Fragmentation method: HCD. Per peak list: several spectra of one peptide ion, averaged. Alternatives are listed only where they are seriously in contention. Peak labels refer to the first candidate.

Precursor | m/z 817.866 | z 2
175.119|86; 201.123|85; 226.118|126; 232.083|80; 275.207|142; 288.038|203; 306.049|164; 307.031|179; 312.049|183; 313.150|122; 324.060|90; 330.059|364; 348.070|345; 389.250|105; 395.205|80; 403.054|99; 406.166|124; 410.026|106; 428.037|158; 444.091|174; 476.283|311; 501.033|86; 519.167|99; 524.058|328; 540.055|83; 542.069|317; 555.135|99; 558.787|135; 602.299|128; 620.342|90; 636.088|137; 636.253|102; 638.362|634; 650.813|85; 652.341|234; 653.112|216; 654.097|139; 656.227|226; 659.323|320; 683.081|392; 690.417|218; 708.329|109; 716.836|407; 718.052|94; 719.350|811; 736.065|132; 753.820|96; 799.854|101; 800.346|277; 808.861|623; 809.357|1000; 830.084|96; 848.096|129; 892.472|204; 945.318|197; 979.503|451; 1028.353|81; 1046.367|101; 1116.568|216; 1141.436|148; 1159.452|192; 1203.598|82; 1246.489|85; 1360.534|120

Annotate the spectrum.
y2 (275.207), y3 (389.250), y4 (476.283), y6 (690.417), y8 (892.472), y9 (979.503), y10 (1116.568), y10++ (558.787), y11 (1203.598), y11++ (602.299), y12++ (659.323), y13++ (716.836), b5 (519.167), b6 (656.227), b9 (945.318), b10 (1046.367), b11 (1159.452), b12 (1246.489), b13 (1360.534), y12-NH3++ (650.813), y13-NH3++ (708.329), b10-H2O (1028.353), b11-H2O (1141.436), precursor-H2O++ (808.861), precursor-NH3++ (809.357), IS internal (201.123)

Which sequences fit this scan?
SDDNSHSSDTISNKK, probability 99%

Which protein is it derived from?
Magnesium and cobalt efflux protein CorC (corC, P0AE78), residues 2 to 16.